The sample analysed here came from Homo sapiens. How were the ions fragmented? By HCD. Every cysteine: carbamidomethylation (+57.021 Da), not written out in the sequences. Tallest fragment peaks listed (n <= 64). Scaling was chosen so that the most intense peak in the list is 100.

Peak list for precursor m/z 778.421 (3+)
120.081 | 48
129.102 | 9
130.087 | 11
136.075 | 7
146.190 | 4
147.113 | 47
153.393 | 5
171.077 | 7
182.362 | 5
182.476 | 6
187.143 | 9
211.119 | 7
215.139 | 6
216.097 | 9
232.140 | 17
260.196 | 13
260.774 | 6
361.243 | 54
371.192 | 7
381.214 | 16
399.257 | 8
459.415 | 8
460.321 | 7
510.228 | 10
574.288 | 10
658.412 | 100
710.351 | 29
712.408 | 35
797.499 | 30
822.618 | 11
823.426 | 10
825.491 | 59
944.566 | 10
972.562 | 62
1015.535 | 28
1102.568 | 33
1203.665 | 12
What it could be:
#1 [+42.0106]-PTKKSQIFSTASDNQPTVTIK (highly likely, 90%)
Elemental formula: C102H169N27O35; Calculated monoisotopic mass: 2332.2274 Da; Intensity explained: 70%; Organism: Homo sapiens; Measured neutral mass: 2332.241 Da
What each peak is:
mz,ion
658.412,y6
972.562,b8
825.491,b7
361.243,y3
120.081,F immonium
147.113,y1
712.408,b6
1102.568,y10
1015.535,y9
260.196,y2
130.087,y1-NH3
216.097,int SQ
187.143,int TI-CO
129.102,y1-H2O
460.321,y4
215.139,int TI